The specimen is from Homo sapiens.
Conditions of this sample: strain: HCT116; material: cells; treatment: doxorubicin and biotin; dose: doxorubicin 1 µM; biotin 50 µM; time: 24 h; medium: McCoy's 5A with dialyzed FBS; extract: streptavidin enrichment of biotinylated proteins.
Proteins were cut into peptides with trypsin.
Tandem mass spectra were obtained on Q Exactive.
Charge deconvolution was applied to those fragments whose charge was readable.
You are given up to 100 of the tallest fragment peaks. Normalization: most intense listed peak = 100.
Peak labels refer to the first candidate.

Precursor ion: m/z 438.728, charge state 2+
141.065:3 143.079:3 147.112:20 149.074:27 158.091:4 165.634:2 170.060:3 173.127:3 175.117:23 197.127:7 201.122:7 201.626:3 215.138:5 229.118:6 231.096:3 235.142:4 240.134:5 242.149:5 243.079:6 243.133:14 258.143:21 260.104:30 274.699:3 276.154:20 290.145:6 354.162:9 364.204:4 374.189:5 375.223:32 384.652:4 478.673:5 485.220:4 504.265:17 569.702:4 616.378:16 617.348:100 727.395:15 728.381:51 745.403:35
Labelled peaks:
y1 +K	147.112
y2 +E	276.154
y3 +V	375.223
y4 +E	504.265
y5 +L	617.348
y6 +Q	745.403
b2 +MQ	260.104
y2-H2O	258.143
y6-H2O	727.395
y6-NH3	728.381
y6-H2O²⁺	364.204
b2-NH3	243.079
int EV-CO	201.122
int LE-CO	215.138
int EV	229.118
int QL	242.149
int LE	243.133
Putative peptide: MQLEVEK
Estimated confidence: 99%
Modifications: none | Chemical formula: C37H65N9O13S | Matched intensity: 72% | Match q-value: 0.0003 | Order not fixed by the main ion series: none